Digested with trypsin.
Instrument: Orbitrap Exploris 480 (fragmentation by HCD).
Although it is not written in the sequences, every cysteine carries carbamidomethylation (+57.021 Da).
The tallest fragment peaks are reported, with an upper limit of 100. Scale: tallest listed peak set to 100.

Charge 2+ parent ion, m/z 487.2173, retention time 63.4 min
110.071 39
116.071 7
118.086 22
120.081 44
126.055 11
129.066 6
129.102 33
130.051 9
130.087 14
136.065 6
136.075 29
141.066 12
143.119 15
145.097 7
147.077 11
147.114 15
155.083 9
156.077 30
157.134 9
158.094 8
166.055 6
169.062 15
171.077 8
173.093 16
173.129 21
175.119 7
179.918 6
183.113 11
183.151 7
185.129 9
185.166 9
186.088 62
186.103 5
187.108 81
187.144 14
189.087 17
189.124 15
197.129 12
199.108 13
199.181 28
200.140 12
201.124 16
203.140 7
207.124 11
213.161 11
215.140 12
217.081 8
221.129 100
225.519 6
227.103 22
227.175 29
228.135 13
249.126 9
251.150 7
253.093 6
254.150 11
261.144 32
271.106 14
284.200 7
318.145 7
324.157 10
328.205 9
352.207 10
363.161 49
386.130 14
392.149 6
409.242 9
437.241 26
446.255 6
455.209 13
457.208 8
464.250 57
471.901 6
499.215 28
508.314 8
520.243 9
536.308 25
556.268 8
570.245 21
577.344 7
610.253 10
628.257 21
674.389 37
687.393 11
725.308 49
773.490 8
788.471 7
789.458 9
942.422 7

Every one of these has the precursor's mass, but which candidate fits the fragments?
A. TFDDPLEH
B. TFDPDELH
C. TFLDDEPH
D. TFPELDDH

Candidate D: TFPELDDH. b and y ion matches: 4 for A, 4 for B, 4 for C and 8 for D.

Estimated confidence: 99%
Marked peaks:
* 156.077 = y(1)
* 271.106 = y(2)
* 386.130 = y(3)
* 499.215 = y(4)
* 628.257 = y(5)
* 725.308 = y(6)
* 363.161 = y(6)^2
* 249.126 = b(2)
* 253.093 = y(2)-H2O
* 610.253 = y(5)-H2O
* 457.208 = b(4)-H2O
* 221.129 = a(2)
* 570.245 = internal-PELDD
* 110.071 = Imm-H
* 120.081 = Imm-F